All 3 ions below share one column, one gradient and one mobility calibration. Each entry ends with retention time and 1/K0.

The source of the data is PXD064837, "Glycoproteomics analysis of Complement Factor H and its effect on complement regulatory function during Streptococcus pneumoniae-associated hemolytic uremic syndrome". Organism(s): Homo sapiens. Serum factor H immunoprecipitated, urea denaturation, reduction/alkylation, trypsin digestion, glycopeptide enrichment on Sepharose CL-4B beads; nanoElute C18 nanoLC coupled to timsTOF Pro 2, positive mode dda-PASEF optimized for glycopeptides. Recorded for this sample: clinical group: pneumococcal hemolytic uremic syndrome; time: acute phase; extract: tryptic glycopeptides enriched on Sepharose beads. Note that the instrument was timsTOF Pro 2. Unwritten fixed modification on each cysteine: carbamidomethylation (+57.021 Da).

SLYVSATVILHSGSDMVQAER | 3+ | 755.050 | 16.2 min | 0.927
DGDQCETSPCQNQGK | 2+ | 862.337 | 3.7 min | 0.968
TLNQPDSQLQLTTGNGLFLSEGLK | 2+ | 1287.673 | 17.1 min | 1.272